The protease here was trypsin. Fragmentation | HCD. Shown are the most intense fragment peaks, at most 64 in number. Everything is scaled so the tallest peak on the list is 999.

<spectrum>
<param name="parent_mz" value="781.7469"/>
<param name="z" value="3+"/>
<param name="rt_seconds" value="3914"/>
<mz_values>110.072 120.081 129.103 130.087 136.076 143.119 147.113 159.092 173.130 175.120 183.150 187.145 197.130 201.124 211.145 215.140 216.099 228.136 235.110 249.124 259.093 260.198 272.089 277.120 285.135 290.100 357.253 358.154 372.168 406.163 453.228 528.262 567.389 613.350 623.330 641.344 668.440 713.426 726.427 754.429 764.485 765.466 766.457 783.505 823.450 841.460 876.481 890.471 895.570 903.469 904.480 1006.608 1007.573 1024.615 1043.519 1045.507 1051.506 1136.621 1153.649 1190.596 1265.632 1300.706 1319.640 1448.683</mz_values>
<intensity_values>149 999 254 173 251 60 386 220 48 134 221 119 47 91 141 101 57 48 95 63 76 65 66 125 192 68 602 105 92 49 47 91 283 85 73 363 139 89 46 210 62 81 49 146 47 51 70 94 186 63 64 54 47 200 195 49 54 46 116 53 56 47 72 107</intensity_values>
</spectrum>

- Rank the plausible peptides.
  FHSVGILSSDFEEINTPLPIK, 99%

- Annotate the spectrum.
  147.11: y1+
260.20: y2+
357.25: y3+
567.39: y5+
668.44: y6+
895.57: y8+
1024.62: y9+
1153.65: y10+
1300.71: y11+
285.14: b2+
372.17: b3+
528.26: b5+
641.34: b6+
754.43: b7+
841.46: b8+
1043.52: b10+
1190.60: b11+
1319.64: b12+
1448.68: b13+
129.10: y1-H2O+
130.09: y1-NH3+
764.49: y7-H2O+
765.47: y7-NH3+
1006.61: y9-H2O+
1007.57: y9-NH3+
1136.62: y10-NH3+
453.23: b4-H2O+
623.33: b6-H2O+
823.45: b8-H2O+
613.35: a6+
173.13: int(LS-CO)
183.15: int(PL-CO)
201.12: int(LS)
211.15: int(PL)
216.10: int(NT)
228.14: int(IN)
249.12: int(FE-CO)
259.09: int(EE)
272.09: int(SSD-H2O)
277.12: int(FE)
290.10: int(SSD)
406.16: int(FEE)
110.07: imm H
120.08: imm F

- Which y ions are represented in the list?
  y1, y2, y3, y5, y6, y8, y9, y10 and y11.

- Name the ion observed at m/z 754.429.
  The ion b7+ accounts for m/z 754.429: the first 7 residues (FHSVGIL), charge 1+.

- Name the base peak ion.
  The peak at m/z 120.081 comes from imm F, that is, the immonium ion of phenylalanine.